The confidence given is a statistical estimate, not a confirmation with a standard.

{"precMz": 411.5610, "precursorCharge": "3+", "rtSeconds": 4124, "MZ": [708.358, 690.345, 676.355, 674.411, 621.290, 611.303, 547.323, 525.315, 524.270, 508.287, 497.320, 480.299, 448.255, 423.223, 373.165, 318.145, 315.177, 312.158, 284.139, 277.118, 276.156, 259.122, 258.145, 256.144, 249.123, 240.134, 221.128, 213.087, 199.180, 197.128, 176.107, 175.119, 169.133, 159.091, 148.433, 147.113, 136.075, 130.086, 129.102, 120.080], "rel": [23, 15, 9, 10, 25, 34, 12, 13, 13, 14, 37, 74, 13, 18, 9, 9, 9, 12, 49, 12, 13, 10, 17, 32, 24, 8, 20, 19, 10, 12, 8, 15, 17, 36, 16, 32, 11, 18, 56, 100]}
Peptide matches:
1. KLPWPSTFEK (prob. 99%)
Mods: none | Molecular formula: C60H89N13O15 | Calculated mass: 1231.6601 Da | Explained intensity: 50% | Bonds covered: 6 of 9 | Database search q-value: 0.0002 | Observed mass: 1231.661 Da
Interpreted peaks:
Imm-F: 120.080
y1-H2O: 129.102
y1-NH3: 130.086
y1: 147.113
Imm-W: 159.091
y2-H2O: 258.145
y2: 276.156
y3: 423.223
a4: 497.320
b4-NH3: 508.287
y4: 524.270
b4: 525.315
y5: 611.303
y6-H2O: 690.345
y6: 708.358

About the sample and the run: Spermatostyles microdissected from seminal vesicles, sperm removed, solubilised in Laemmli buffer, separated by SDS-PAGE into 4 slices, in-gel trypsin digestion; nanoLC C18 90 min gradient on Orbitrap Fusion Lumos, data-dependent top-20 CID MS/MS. Sample conditions: organism: Cuerna striata; material: spermatostyles (pooled from several males); extract: SDS-PAGE gel slice, in-gel tryptic digest; fraction: gel slice 2. Protease used: trypsin. Recorded on Orbitrap Fusion Lumos.